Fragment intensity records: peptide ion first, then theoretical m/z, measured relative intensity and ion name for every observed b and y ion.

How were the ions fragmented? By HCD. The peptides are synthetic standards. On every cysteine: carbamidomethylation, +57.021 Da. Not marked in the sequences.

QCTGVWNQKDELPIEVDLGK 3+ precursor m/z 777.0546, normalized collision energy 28
870.493[100] = y8
435.750[43] = y8++
892.465[26] = y15++
1021.034[20] = y18++
660.356[17] = y6
317.218[15] = y3
289.096[12] = b2
1227.647[12] = y11
204.134[11] = y2
432.245[11] = y4
970.510[11] = y17++
531.314[10] = y5
773.440[9] = y7
799.425[9] = y14++
983.577[9] = y9
1112.620[6] = y10
546.234[5] = b5
678.374[5] = y12++
742.404[5] = y13++
1101.049[5] = y19++
147.113[4] = y1
673.793[4] = b11++
941.999[4] = y16++
1355.742[4] = y12
390.144[2] = b3
492.292[2] = y9++
614.327[2] = y11++
730.335[2] = b12++
846.356[2] = b7

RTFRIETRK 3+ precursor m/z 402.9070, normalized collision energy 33
281.166[100] = b4++
402.230[100] = b6++
404.262[100] = y3
405.224[100] = b3
525.806[100] = y8++
533.304[80] = y4
646.388[80] = y5
147.113[60] = y1
258.156[60] = b2
452.754[60] = b7++
530.804[40] = b8++
475.283[20] = y7++

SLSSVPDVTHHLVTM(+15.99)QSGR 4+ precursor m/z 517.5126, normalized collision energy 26
797.394[100] = y14++
531.932[62] = y14+++
201.123[23] = b2
691.354[8] = y12++
748.867[8] = y13++
564.954[7] = y15+++
622.976[7] = y17+++
641.820[7] = y11++
695.314[7] = y6
447.231[6] = y4
846.928[5] = y15++
348.161[4] = y6++
594.266[4] = y5
794.383[4] = y7
319.172[2] = y3
591.296[2] = y10++
907.467[2] = y8
1044.526[2] = y9
288.155[1] = b3
637.330[1] = b12++

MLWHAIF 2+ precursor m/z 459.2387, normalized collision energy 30
639.307[100] = b5
166.086[92] = y1
673.346[44] = y5
752.391[42] = b6
786.430[26] = y6
487.266[23] = y4
245.132[22] = b2
568.270[20] = b4
320.157[17] = b5++
284.639[10] = b4++
279.170[7] = y2
393.719[4] = y6++

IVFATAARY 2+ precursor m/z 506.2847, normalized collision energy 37
799.410[100] = y7
652.341[37] = y6
581.304[31] = y5
213.160[26] = b2
182.081[21] = y1
603.350[21] = b6
898.478[13] = y8
480.257[9] = y4
409.219[4] = y3
360.228[3] = b3
338.182[1] = y2

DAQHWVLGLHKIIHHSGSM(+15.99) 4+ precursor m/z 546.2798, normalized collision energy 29
673.022[100] = b18+++
166.053[74] = y1
666.846[74] = y12++
723.388[67] = y13++
737.337[49] = b6
644.011[39] = b17+++
623.330[34] = y16+++
595.994[28] = b15+++
187.071[25] = b2
638.335[23] = y11++
513.263[21] = y9++
581.793[21] = y10++
452.189[18] = b4
482.594[18] = y13+++
369.172[16] = b6++
666.016[16] = y17+++
638.268[15] = b5
643.344[15] = b11++
253.085[13] = y2
550.307[13] = b14+++
824.957[13] = b14++
534.198[10] = y5
671.257[10] = y6
907.442[10] = b8
226.598[8] = b4++
579.296[8] = b10++
865.962[8] = y15++
397.139[7] = y4
425.714[7] = b7++
625.004[7] = b16+++
850.421[7] = b7
897.425[7] = y8
315.130[5] = b3
510.767[5] = b9++
577.643[5] = y15+++
689.695[5] = y18+++
772.922[5] = y14++
319.638[3] = b5++
425.892[3] = y11+++
444.900[3] = y12+++
449.216[3] = y8++
454.225[3] = b8++

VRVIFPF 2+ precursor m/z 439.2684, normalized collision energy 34
615.398[100] = b5
263.139[67] = y2
468.329[34] = b4
355.245[8] = b3
256.177[6] = b2
410.207[2] = y3
166.086[1] = y1

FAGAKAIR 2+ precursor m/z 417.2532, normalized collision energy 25
615.394[100] = y6
343.719[97] = y7++
308.200[94] = y6++
219.113[35] = b2
487.335[24] = y4
686.431[21] = y7
359.240[19] = y3
276.134[16] = b3
558.372[11] = y5
175.119[9] = y1
347.171[7] = b4
288.203[4] = y2
659.388[4] = b7
279.690[3] = y5++
546.303[3] = b6

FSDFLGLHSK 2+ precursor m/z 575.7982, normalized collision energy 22
541.309[100] = y5
916.489[66] = y8
654.393[56] = y6
801.462[51] = y7
350.135[46] = b3
235.108[44] = b2
502.264[39] = y9++
458.748[33] = y8++
1003.521[30] = y9
610.287[25] = b5
234.145[24] = y2
371.204[24] = y3
497.203[16] = b4
147.113[10] = y1
484.288[8] = y4
780.393[7] = b7
401.235[4] = y7++
667.309[4] = b6

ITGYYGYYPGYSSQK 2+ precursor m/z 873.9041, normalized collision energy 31
766.373[100] = y7
1149.521[41] = y10
929.436[33] = y8
1312.584[27] = y11
215.139[15] = b2
449.235[14] = y4
1092.500[9] = y9
362.203[7] = y3
1532.669[7] = y13
272.160[6] = b3
669.320[6] = y6
435.224[5] = b4
612.299[4] = y5
147.113[3] = y1
1475.648[3] = y12
275.171[2] = y2
598.287[2] = b5
818.372[2] = b7
1633.717[1] = y14

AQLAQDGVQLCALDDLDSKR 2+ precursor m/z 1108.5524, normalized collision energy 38
200.103[100] = b2
390.246[67] = y3
313.187[50] = b3
618.357[45] = y5
733.384[42] = y6
175.119[34] = y1
1192.563[22] = y10
1032.532[18] = y9
1305.647[16] = y11
848.411[15] = y7
384.224[12] = b4
961.495[11] = y8
1433.705[11] = y12
505.273[10] = y4
1589.795[9] = y14
303.214[6] = y2
512.283[3] = b5
783.400[3] = b8
1704.822[3] = y15
627.310[2] = b6
684.331[2] = b7
717.356[2] = y12++
1532.774[2] = y13

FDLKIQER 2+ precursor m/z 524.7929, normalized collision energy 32
545.304[100] = y4
673.399[56] = y5
393.745[47] = y6++
263.103[32] = b2
432.220[32] = y3
786.483[32] = y6
337.203[27] = y5++
451.259[23] = y7++
175.119[17] = y1
901.510[15] = y7
304.162[6] = y2
376.187[4] = b3
617.366[4] = b5